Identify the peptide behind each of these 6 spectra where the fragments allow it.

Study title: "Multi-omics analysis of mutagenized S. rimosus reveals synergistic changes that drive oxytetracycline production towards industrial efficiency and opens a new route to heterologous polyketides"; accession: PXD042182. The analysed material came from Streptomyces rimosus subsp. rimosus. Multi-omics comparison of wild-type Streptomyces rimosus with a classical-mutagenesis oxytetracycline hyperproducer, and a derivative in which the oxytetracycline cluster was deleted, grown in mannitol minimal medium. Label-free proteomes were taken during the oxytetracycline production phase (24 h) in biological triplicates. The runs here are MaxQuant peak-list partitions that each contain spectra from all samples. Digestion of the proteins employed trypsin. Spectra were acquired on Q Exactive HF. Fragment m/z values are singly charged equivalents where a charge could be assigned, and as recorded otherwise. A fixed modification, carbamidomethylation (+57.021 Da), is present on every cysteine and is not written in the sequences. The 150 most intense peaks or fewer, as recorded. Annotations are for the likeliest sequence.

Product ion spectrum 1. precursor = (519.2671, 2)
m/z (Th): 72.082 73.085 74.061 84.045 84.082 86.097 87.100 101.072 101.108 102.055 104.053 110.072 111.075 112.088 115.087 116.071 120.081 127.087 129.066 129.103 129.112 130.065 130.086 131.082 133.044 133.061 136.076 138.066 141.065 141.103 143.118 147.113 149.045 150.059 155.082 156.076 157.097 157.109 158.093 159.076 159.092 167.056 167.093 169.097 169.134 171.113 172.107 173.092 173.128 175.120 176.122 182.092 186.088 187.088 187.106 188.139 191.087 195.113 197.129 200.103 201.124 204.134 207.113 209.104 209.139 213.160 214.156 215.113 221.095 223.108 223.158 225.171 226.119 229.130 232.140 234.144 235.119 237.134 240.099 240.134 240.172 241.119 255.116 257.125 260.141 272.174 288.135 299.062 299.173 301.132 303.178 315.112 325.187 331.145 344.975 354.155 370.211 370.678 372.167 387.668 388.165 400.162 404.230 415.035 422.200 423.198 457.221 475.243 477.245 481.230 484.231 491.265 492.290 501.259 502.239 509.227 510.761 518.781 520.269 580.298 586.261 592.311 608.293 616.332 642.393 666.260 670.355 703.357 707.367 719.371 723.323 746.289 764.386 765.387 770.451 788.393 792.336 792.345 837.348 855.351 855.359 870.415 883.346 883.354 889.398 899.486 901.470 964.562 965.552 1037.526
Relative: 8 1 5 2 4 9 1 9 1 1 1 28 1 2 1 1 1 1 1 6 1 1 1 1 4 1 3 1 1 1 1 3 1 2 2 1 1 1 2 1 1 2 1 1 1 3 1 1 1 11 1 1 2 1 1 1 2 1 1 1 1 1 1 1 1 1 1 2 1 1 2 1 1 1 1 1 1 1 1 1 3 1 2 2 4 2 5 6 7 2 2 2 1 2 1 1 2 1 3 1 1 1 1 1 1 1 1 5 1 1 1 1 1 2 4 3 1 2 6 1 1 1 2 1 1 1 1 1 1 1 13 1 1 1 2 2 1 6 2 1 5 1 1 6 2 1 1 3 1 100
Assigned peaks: nothing assigned
Candidates, best first: unknown

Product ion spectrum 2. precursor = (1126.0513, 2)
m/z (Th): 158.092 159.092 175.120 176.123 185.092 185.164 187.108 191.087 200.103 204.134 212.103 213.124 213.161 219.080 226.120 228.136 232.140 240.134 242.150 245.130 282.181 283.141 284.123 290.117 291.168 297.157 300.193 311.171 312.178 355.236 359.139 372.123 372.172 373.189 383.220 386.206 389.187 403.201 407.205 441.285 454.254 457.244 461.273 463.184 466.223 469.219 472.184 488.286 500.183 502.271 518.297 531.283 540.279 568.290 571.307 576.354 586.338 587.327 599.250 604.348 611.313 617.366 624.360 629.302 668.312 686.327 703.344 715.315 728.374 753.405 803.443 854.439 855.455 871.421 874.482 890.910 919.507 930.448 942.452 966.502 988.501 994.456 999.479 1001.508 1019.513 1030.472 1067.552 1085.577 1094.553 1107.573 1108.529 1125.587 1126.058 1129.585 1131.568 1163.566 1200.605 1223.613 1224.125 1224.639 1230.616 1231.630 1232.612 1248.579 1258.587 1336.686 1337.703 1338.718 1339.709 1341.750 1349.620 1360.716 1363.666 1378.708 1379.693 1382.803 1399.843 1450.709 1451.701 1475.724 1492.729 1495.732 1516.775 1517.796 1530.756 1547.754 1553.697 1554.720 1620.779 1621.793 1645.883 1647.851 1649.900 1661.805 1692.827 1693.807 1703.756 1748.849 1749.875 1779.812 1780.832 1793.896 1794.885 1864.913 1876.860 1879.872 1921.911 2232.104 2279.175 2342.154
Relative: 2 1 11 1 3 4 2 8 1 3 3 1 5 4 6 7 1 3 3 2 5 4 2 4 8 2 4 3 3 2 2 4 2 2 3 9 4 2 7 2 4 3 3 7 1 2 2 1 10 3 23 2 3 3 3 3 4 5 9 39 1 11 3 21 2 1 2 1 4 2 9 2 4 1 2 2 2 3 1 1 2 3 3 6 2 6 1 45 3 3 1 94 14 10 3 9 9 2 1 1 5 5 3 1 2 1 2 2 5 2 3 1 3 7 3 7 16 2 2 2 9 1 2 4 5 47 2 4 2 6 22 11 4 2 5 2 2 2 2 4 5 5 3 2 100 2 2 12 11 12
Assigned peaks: y2 204.134, y3 291.168, y5 461.273, y6 518.297, y7 617.366, y8 803.443, y9 874.482, y11 1085.577, y12 1200.605, y13 1363.666, y14 1450.709, y15 1547.754, y16 1661.805, b2 213.161, b3 300.193, b5 502.271, b7 703.344, y2-NH3 187.108, b3-H2O 282.181, a2 185.164, GGI internal 228.136, PNA internal 283.141, SMA internal 290.117, VSMA internal 389.187, PSYD internal 463.184, PNAW internal 469.219, PNAWV internal 568.290, imm. W 159.092, y14+i 1451.701
Candidates, best first:
* IVSMASNPSYDPNAWVGGISGK with an M+1 precursor | confident, 99%
Order not shown by the fragments: I1-V2, M4-A5, P12-N13, G18-I19, G21-K22

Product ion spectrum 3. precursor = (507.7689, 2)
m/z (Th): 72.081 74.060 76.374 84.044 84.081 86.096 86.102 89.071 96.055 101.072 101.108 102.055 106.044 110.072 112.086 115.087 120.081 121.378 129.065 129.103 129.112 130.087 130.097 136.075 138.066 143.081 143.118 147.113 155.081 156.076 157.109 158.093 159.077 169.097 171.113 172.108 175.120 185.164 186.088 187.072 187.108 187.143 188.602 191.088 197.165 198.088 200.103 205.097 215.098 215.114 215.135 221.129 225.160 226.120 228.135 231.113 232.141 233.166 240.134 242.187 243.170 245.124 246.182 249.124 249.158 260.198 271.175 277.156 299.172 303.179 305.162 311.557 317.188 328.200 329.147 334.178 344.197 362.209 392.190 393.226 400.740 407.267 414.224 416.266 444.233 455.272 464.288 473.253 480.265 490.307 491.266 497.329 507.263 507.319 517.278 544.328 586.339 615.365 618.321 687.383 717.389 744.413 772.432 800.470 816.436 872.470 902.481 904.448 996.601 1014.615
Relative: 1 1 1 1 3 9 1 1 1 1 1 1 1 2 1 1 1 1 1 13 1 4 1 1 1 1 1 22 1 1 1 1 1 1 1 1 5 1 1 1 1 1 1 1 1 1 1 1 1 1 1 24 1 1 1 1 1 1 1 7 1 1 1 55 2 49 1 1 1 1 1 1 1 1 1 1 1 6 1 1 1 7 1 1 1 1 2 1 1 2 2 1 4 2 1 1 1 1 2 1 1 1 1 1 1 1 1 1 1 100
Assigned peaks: nothing assigned
Candidates, best first: not identified

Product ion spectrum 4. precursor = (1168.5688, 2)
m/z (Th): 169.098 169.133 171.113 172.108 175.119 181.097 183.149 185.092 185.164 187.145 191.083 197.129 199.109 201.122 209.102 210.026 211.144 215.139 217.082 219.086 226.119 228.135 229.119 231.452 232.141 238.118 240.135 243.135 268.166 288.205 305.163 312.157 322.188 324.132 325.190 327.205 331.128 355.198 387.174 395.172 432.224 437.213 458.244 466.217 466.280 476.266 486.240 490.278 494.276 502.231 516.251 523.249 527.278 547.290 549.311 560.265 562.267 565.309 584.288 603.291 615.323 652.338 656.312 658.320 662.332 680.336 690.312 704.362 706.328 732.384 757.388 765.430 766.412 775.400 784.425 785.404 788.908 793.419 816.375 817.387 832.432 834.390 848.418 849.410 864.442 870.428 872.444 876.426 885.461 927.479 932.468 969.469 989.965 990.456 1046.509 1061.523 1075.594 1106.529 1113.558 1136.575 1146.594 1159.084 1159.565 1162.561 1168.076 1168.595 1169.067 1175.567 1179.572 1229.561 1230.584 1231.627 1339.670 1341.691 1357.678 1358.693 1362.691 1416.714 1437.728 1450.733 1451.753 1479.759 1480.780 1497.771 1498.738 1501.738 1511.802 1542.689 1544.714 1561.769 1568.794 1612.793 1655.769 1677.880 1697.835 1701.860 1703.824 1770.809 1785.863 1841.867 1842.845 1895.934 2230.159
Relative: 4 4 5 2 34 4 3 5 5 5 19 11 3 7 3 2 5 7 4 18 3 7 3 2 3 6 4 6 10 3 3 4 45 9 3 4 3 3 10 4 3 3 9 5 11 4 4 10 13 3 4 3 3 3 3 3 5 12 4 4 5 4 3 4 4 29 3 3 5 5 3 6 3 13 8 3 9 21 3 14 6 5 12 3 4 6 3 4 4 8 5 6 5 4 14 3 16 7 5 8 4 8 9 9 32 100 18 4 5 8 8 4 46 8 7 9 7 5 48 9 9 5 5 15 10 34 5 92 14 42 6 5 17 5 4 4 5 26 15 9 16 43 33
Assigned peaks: y1 175.119, y2 322.188, y3 437.213, y4 584.288, y10 1229.561, y13 1542.689, y14 1655.769, y15 1770.809, y16 1841.867, y17^2 989.965, b2 215.139, b5 494.276, b6 565.309, b7 680.336, b8 793.419, b11 1106.529, b17^2 876.426, y2-NH3 305.163, b2-H2O 197.129, b3-H2O 268.166, b5-H2O 476.266, b6-H2O 547.290, b7-H2O 662.332, b8-H2O 775.400, a2 187.145, a5 466.280, a7 652.338, a8 765.430, HAD internal 324.132
Candidates, best first:
* LTAAHADLPTDQAMSEVFDFR with an M+1 precursor | fairly confident, 90%
Order not shown by the fragments: L1-T2, P9-D11, Q12-V17

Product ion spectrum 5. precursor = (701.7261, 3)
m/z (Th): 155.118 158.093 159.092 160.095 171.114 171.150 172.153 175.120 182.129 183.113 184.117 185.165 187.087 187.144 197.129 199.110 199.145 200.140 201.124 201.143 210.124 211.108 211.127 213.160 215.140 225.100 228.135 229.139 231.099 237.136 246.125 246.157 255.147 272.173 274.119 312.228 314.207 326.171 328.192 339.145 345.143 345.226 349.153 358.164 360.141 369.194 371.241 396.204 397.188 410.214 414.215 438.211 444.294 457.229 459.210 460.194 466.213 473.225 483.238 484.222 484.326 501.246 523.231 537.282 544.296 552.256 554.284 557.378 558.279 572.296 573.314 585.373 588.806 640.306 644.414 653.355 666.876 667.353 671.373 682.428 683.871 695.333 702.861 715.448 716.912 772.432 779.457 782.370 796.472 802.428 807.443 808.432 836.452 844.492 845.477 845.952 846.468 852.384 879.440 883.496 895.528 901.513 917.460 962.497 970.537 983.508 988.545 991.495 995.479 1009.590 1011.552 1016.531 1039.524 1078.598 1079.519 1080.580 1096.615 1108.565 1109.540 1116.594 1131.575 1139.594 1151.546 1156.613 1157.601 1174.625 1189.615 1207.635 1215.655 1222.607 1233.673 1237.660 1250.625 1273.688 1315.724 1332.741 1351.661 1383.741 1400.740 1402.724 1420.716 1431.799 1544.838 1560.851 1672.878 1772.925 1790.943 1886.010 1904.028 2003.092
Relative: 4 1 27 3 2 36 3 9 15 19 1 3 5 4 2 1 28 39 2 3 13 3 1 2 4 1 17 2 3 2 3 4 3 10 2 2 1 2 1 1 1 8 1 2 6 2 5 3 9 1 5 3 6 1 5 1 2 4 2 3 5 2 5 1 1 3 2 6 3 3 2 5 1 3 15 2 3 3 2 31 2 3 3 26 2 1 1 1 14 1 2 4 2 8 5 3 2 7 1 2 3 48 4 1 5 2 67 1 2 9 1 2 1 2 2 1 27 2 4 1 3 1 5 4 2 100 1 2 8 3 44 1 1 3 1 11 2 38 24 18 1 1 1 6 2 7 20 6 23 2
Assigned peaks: y1 175.120, y2 272.173, y3 371.241, y4 484.326, y5 585.373, y6 682.428, y7 796.472, y9 1009.590, y10 1096.615, y11 1233.673, y12 1332.741, y12^2 666.876, y13 1431.799, y14 1560.851, y16 1790.943, y17 1904.028, y18 2003.092, b2 199.145, b3 312.228, b11 1207.635, y1-NH3 158.093, y2-NH3 255.147, y10-H2O 1078.598, y11-H2O 1215.655, y12-NH3 1315.724, y15-NH3 1672.878, y15-H2O^2 836.452, y16-H2O 1772.925, y17-H2O 1886.010, b6-H2O 653.355, b9-H2O 988.545, b11-H2O 1189.615, a2 171.150, PT-CO internal 171.114, VI-CO internal 185.165, IT-CO internal 187.144, VP internal 197.129, PT internal 199.110, VI internal 213.160, IT internal 215.140, HS internal 225.100, TE internal 231.099, VH internal 237.136, VIT internal 314.207, HSN internal 339.145, EEV internal 358.164, TEE internal 360.141, VHSN internal 438.211, EEVV internal 457.229, TEEV internal 459.210, ITEE internal 473.225, a2+i 172.153
Candidates, best first:
* VVITEEVVHSNVNPTLVPR with an M+1 precursor | confident, 99%
Order not shown by the fragments: T4-E5

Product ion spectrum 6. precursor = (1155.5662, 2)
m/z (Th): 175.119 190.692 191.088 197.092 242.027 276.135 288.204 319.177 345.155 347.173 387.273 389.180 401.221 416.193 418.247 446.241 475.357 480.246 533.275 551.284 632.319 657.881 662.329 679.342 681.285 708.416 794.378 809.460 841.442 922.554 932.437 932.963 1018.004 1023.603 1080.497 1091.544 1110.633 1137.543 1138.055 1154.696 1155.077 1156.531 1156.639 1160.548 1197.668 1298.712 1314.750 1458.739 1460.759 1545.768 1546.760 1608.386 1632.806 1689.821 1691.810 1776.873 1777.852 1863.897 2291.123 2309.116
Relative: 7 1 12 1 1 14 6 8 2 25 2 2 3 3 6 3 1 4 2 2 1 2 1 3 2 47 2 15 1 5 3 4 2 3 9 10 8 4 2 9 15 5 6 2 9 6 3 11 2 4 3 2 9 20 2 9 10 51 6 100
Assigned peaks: y1 175.119, y2 288.204, y3 387.273, y6 708.416, y7 809.460, y8 922.554, y9 1023.603, y10 1110.633, y11 1197.668, y12 1298.712, y13 1458.739, y14 1545.768, y15 1632.806, y16 1689.821, y17 1776.873, y18 1863.897, y18^2 932.437, b3 276.135, b4 347.173, b5 446.241, b6 533.275, a4 319.177, a5 418.247, parent 2309.116, y14+i 1546.760
Candidates, best first:
* AGFAVSSGSSCTSSTLTPSHVLR with an M+1 precursor | confident, 99%
Order not shown by the fragments: A1-F3, P18-H20